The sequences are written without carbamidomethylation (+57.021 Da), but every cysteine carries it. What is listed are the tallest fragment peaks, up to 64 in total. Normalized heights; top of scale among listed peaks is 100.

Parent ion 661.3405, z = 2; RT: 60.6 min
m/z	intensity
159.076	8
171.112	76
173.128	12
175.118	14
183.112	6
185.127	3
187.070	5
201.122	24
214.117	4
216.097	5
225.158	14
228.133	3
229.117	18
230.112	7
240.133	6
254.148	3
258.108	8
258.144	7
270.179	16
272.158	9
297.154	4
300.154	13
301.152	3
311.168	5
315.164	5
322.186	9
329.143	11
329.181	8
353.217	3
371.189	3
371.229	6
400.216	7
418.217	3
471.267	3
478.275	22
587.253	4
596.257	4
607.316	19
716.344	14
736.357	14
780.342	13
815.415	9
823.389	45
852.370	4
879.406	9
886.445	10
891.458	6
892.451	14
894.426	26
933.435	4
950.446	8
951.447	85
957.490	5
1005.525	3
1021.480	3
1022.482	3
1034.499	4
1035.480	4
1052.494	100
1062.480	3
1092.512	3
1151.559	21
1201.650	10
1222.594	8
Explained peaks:
y1	175.118
y2	322.186
y4	478.275
y5	607.316
y6	736.357
y7	823.389
y8	894.426
y9	951.447
y10	1052.494
y11	1151.559
y12	1222.594
b2	171.112
b3	270.179
b4	371.229
y9-H2O	933.435
b4-H2O	353.217
internal-TG	159.076
internal-VT-CO	173.128
internal-VT-H2O	183.112
internal-EG	187.070
internal-VT	201.122
internal-GAS	216.097
internal-TGA	230.112
internal-VTG-H2O	240.133
internal-AVT-H2O	254.148
internal-VTG	258.144
internal-AVT	272.158
internal-AVTG	329.181
Best hit: VAVTGASEEGVFR
Conf.: 99%
Lower-ranked matches: n/a
Error: -0.7 ppm; Neutral mass: 1320.666 Da; Order taken from the database: G10-V11

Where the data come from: Digestion of the proteins employed trypsin. Measurements were performed with Q Exactive as the instrument.